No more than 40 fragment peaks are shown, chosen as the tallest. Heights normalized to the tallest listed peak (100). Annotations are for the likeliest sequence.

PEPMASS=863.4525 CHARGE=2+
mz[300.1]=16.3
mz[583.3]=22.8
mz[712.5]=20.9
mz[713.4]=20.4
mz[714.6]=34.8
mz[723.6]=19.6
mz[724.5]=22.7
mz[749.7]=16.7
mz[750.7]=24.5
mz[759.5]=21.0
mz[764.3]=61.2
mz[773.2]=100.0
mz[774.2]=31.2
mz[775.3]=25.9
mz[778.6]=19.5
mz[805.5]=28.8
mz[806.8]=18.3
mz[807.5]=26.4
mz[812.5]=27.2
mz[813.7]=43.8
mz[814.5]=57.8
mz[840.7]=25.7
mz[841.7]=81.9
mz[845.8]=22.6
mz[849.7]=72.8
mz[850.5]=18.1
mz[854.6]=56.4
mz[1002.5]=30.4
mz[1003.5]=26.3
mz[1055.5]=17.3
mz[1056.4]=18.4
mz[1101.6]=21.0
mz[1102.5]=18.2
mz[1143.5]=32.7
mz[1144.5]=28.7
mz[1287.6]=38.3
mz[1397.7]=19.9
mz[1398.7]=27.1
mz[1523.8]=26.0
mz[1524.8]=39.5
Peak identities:
724.5	b7+
773.2	b14++
813.7	y14++
854.6	precursor-H2O++
1002.5	y8+
1101.6	y9+
1102.5	y9+ iso1
1397.7	b13+
Shortlist: {"VDSPIIVDITKDTFY": "99%"}
Organism: Homo sapiens
Observed mass: 1724.890 Da
Order not shown by the fragments: D2-I6, D8-T13

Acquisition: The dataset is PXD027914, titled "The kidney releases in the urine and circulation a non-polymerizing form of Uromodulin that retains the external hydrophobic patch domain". The sample comes from Homo sapiens. The sample: method: Orbitrap Fusion Lumos, chymotrypsin digest, CID. The digesting enzyme was chymotrypsin. Fragmentation by CID. Expect fragment mass errors of up to 0.5 m/z.